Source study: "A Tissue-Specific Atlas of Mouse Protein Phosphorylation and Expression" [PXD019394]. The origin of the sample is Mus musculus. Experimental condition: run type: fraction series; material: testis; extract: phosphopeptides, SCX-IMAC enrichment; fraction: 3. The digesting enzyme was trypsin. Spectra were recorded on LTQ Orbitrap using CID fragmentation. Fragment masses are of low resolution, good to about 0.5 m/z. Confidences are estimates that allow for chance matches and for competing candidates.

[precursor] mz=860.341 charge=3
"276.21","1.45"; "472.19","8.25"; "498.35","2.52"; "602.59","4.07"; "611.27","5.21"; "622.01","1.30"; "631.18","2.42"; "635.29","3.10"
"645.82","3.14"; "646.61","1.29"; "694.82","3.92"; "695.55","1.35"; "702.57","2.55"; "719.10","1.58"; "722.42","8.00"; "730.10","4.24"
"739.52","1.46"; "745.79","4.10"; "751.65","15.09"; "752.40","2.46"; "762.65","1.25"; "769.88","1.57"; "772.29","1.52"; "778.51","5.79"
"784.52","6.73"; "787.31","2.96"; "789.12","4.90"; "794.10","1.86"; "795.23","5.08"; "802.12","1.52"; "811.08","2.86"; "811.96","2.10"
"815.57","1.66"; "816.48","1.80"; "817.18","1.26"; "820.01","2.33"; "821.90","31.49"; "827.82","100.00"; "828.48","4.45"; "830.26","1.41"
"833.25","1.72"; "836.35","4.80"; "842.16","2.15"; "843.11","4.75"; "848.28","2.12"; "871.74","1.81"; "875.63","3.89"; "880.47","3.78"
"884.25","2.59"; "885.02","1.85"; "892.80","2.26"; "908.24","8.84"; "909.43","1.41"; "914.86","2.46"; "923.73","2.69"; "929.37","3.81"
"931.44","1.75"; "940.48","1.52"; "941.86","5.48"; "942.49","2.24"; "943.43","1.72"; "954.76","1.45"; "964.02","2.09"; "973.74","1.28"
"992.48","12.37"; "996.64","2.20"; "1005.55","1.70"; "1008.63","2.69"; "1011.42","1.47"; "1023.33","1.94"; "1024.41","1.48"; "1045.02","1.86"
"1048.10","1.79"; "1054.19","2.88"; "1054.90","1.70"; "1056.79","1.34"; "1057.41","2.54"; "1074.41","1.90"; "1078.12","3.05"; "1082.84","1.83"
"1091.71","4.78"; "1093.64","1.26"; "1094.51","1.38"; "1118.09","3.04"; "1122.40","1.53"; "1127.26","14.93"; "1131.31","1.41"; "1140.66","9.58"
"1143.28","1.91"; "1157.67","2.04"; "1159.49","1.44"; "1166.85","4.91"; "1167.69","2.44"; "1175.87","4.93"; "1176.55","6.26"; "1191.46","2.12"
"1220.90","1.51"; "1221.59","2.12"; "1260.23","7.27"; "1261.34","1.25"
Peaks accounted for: y4 472.19, y11^2 611.27, y5 635.29, y12-H3PO4^2 645.82, y12^2 694.82, y6 722.42, y13^2 751.65, b14-H3PO4^2 787.31, y14^2 820.01, y21^3 821.90, precursor-H3PO4^3 827.82, b14^2 836.35, b16-H3PO4^2 880.47, y16-H3PO4^2 892.80, y8 908.24, y8 M+1 909.43, b17-H3PO4^2 923.73, b16^2 929.37, y16^2 941.86, y17^2 992.48, y20-H3PO4^2 1127.26, y19^2 1140.66, y20^2 1175.87, b10 1191.46, y11 1221.59
Assignment: DIAS[+79.9663]ETDEHLS[+79.9663]PTDGESYPVEK (confident)
Elemental formula: C102H157N25O49P2; Share of listed intensity explained: 59%; Backbone bonds with an ion: 13 of 21; Protein: A-kinase anchor protein 17B (Akap17b, A2A3V1); Protein's organism: Mus musculus; Measured neutral mass: 2578.001 Da; Residues the ladder does not order: S4-E5, D7-E8, P12-D14, G15-E16, P19-K22